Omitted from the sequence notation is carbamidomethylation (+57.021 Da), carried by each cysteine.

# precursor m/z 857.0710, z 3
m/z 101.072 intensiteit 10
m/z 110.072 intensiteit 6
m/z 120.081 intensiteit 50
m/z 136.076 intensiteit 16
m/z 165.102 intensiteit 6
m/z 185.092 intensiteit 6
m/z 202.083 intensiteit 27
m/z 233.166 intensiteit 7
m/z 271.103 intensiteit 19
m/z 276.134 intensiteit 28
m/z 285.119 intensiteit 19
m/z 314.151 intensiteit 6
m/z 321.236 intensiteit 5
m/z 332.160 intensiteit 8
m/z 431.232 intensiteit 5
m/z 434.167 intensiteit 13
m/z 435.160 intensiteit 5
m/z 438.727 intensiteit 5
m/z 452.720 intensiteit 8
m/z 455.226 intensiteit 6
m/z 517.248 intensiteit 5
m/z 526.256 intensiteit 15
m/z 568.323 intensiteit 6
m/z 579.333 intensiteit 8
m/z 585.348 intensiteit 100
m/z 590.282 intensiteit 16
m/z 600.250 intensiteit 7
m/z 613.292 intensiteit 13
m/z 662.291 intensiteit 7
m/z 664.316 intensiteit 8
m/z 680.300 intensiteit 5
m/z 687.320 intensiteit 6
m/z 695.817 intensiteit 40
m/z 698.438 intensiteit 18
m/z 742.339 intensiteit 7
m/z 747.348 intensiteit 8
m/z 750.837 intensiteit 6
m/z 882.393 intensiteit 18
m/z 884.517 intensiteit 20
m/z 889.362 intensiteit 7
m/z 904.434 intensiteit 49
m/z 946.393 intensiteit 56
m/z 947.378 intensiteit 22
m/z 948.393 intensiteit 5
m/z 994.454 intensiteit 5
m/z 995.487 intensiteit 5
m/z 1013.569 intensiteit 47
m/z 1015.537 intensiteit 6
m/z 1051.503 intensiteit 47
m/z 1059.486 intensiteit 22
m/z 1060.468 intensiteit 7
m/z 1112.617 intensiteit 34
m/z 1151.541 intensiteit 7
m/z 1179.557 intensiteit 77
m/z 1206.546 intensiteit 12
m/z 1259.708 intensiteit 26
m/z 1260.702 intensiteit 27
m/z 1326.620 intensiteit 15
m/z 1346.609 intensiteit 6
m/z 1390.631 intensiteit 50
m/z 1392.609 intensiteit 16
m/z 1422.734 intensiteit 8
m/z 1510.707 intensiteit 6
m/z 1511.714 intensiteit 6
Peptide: FRCPETLFQPSFIGM(ox)ESAGIHE
Certainty: firm
Other candidates: nothing close
Modifications: oxidation on M15 | Chemical formula: C114H169N29O35S2 | Precursor mass error: +5.2 ppm | Order not fixed by the main ion series: F1-L7, P10-S11, G19-I20, H21-E22
Ions assigned: 101.072 is Q immonium | 110.072 is H immonium | 120.081 is F immonium | 185.092 is internal PS | 276.134 is internal FQ | 285.119 is y2 | 314.151 is internal PSF-H2O | 332.160 is internal PSF | 452.720 is b7++ | 455.226 is y4 | 517.248 is b8-H2O++ | 526.256 is y5 | 590.282 is b9++ | 613.292 is y6 | 695.817 is y13++ | 742.339 is y7 | 747.348 is b12-NH3++ | 750.837 is y14-H2O++ | 882.393 is y9-CH4SO | 889.362 is y8 | 904.434 is b7 | 946.393 is y9 | 1051.503 is b8 | 1059.486 is y10 | 1179.557 is b9 | 1206.546 is y11 | 1346.609 is b11-NH3 | 1390.631 is y13 | 1510.707 is b12 | 1511.714 is b12 isotope

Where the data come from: Organism of origin: Homo sapiens. Sample details: material: FFPE prostate tissue; extract: whole cell protein extract; method: super-SILAC spike-in, SAX fractionation, Q Exactive. Fragmentation method: HCD.